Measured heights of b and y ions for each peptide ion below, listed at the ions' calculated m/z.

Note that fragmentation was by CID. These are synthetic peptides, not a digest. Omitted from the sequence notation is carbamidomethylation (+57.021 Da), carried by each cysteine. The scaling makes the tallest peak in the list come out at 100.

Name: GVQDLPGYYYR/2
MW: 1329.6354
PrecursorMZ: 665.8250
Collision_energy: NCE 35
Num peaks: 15
285.156 2 b3
338.182 3 y2
400.183 4 b4
409.695 2 y6 2+
501.246 8 y3
513.267 49 b5
587.780 25 y9 2+
610.320 1 b6
721.330 4 y5
818.383 100 y6
830.404 5 b8
931.467 5 y7
993.468 2 b9
1046.494 9 y8
1156.531 1 b10

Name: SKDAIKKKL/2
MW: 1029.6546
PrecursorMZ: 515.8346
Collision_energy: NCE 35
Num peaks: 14
216.134 11 b2
260.197 11 y2
331.161 10 b3
388.292 9 y3
402.198 7 b4
408.271 3 y7 2+
450.287 100 b8 2+
472.319 3 y8 2+
629.471 6 y5
643.377 10 b6
700.508 17 y6
771.472 17 b7
815.535 35 y7
899.567 2 b8

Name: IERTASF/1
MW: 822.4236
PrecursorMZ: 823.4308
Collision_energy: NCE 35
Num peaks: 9
243.134 3 b2
253.118 2 y2
399.235 28 b3
425.203 3 y4
500.283 9 b4
571.320 10 b5
581.304 100 y5
658.352 56 b6
710.347 5 y6

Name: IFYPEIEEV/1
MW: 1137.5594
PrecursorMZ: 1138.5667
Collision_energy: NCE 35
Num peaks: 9
424.223 2 b3
489.255 2 y4
650.318 12 b5
715.351 100 y6
763.403 37 b6
878.414 58 y7
892.445 33 b7
1021.488 53 b8
1025.483 1 y8

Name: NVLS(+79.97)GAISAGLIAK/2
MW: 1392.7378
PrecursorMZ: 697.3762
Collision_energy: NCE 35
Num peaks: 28
214.119 8 b2
218.150 7 y2
327.203 13 b3
331.234 13 y3
422.269 1 y9 2+
444.318 11 y4
450.779 5 y10 2+
494.201 2 b4
501.340 34 y5
534.278 2 y11 2+
551.223 3 b5
572.377 22 y6
590.820 46 y12 2+
622.260 20 b6
640.355 16 y13 2+
659.409 100 y7
735.344 14 b7
772.493 71 y8
822.376 4 b8
843.530 10 y9
893.413 3 b9
900.551 19 y10
950.434 7 b10
1063.518 6 b11
1067.550 35 y11
1176.602 6 b12
1180.634 31 y12
1247.640 5 b13

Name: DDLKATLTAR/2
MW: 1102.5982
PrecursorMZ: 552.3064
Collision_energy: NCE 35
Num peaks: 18
175.119 2 y1
231.061 1 b2
246.156 2 y2
316.690 2 y6 2+
344.145 5 b3
347.204 6 y3
380.737 22 y7 2+
437.279 98 y8 2+
460.288 9 y4
472.240 4 b4
494.793 23 y9 2+
543.277 53 b5
561.336 34 y5
632.373 100 y6
644.325 3 b6
757.409 2 b7
760.468 19 y7
873.552 2 y8

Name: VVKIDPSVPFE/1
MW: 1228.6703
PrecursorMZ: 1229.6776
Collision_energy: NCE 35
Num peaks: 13
392.182 12 y3
440.323 2 b4
491.250 1 y4
555.350 7 b5
652.403 3 b6
675.335 27 y6
739.435 5 b7
790.362 3 y7
838.503 100 b8
903.446 1 y8
935.556 1 b9
1031.541 8 y9
1082.625 12 b10

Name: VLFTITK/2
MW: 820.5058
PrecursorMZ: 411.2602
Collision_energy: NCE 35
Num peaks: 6
213.160 32 b2
360.228 2 b3
361.245 2 y3
462.292 5 y4
609.361 100 y5
722.445 6 y6

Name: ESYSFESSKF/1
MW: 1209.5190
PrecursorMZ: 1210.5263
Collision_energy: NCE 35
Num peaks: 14
380.145 2 b3
381.213 3 y3
467.177 5 b4
468.245 21 y4
597.288 11 y5
614.246 5 b5
743.288 11 b6
744.356 12 y6
830.320 6 b7
831.388 19 y7
917.352 11 b8
994.452 12 y8
1045.447 100 b9
1081.484 17 y9

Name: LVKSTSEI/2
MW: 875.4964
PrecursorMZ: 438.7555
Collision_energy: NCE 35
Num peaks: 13
132.102 6 y1
213.160 28 b2
261.145 1 y2
341.255 3 b3
348.177 4 y3
373.208 17 b7 2+
382.213 2 y7 2+
529.334 4 b5
536.256 7 y5
616.366 6 b6
664.351 100 y6
745.409 42 b7
763.420 6 y7

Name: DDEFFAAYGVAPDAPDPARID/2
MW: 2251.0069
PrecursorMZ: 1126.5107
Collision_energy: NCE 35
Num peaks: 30
507.172 2 b4
533.762 4 y10 2+
571.320 20 y5
647.325 4 y13 2+
654.241 2 b5
725.278 4 b6
764.376 4 y15 2+
783.400 12 y7
796.315 8 b7
854.437 20 y8
873.428 2 y17 2+
959.378 20 b8
969.464 6 y9
1003.450 10 b19 2+
1011.484 4 y19 2+
1016.400 10 b9
1059.992 8 b20 2+
1066.516 100 y10
1068.997 6 y20 2+
1115.468 6 b10
1137.553 51 y11
1186.505 51 b11
1236.622 6 y12
1293.643 43 y13
1398.585 2 b13
1456.707 18 y14
1469.622 8 b14
1527.744 12 y15
1598.781 6 y16
1681.702 2 b16

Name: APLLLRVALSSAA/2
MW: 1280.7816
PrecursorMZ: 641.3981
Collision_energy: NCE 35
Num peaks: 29
248.124 6 y3
282.181 6 b3
332.729 2 b6 2+
335.156 24 y4
382.263 2 b7 2+
387.727 2 y8 2+
395.265 12 b4
417.782 4 b8 2+
444.269 4 y9 2+
448.240 35 y5
474.324 8 b9 2+
508.349 16 b5
517.840 12 b10 2+
519.277 18 y6
557.353 9 y11 2+
561.356 25 b11 2+
596.874 58 b12 2+
605.880 26 y12 2+
618.346 18 y7
664.450 14 b6
763.519 21 b7
774.447 19 y8
834.556 77 b8
887.531 15 y9
947.640 100 b9
1000.615 6 y10
1034.672 36 b10
1113.699 2 y11
1121.704 8 b11

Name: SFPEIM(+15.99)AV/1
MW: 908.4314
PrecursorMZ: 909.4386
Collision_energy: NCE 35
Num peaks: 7
336.159 3 y3
449.243 3 y4
461.203 1 b4
574.287 7 b5
675.338 100 y6
721.323 11 b6
792.360 20 b7